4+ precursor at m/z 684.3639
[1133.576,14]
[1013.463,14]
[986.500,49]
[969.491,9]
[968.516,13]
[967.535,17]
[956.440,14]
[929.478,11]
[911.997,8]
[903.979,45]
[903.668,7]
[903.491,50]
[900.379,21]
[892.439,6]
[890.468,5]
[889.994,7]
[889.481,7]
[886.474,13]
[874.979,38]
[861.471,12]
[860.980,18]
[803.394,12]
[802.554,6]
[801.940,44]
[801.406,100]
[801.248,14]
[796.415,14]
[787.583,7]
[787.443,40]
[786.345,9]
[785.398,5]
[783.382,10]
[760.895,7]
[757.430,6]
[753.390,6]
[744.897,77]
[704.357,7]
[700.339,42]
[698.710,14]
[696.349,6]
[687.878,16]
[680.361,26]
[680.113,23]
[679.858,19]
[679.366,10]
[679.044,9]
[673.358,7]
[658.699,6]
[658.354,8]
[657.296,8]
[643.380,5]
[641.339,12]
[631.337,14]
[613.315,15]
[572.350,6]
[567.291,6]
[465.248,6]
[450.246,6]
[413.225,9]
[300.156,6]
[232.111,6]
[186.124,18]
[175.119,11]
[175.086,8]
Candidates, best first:
1. VGQARETRYTVINLFGKTSYQFR | confident
Modified residues: none
Molecular formula: C123H192N36O35
Intensity explained: 50%
Bonds covered: 12 of 22
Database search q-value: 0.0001
Organism: Mus musculus
Measured neutral mass: 2733.426 Da
Identified fragments:
m/z 175.12: y1
m/z 450.25: y3
m/z 613.32: y4
m/z 700.34: y5
m/z 929.48: y7
m/z 465.25: y7(2+)
m/z 986.50: y8
m/z 1133.58: y9
m/z 567.29: y9(2+)
m/z 698.71: y17(3+)
m/z 641.34: b6
m/z 631.34: b11(2+)
m/z 687.88: b12(2+)
m/z 744.90: b13(2+)
m/z 874.98: b15(2+)
m/z 903.49: b16(2+)
m/z 967.54: b17(2+)
m/z 679.04: b18(3+)
m/z 783.38: y6-H2O
m/z 969.49: y8-NH3
m/z 679.37: b12-NH3(2+)
m/z 679.86: precursor-H2O(4+)
m/z 680.11: precursor-NH3(4+)
m/z 186.12: internal-GK
m/z 413.23: internal-GQAR
m/z 680.36: precursor-NH3(4+)+i

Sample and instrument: Species of origin: Mus musculus. Recorded for this sample: material: tibialis anterior muscle (pooled); extract: diGly (K-ε-GG) ubiquitin remnant peptide enrichment. Protein digestion was performed with trypsin. Run on Orbitrap Fusion Lumos, fragmented with HCD.